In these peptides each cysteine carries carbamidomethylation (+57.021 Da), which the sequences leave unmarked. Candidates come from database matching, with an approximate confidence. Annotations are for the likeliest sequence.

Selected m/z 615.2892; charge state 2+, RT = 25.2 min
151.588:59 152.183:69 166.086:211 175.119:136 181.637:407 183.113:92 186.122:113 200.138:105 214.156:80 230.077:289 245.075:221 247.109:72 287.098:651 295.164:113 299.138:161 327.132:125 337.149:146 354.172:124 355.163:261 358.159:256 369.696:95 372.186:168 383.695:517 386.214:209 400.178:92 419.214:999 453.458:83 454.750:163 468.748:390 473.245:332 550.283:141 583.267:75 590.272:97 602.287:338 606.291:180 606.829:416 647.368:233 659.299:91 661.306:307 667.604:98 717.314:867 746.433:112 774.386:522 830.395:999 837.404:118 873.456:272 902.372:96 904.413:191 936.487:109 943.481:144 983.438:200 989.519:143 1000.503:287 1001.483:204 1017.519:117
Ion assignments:
- 175.119: y1+
- 386.214: y3+
- 473.245: y4+
- 602.287: y5+
- 717.314: y6+
- 830.395: y7+
- 943.481: y8+
- 1000.503: y9+
- 230.077: b2+
- 287.098: b3+
- 400.178: b4+
- 372.186: a4+
- 358.159: internal LDE
Proposed sequence: DNGLLDESPNR
Match probability: 99%
PTMs: none
Formula: C49H80N16O21
Calculated mass: 1228.5684 Da
Intensity explained: 36%
Species: Saccharomyces cerevisiae
Observed mass: 1228.564 Da
Residues whose order the peaks leave open: D1-N2, P9-N10

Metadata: Sample: Saccharomyces cerevisiae. Recorded for this sample: strain: BY4741; material: isolated vacuoles; genotype: wild type; time: stationary phase. Proteins were proteolysed with trypsin. Note that the data were acquired on Orbitrap Eclipse with HCD fragmentation.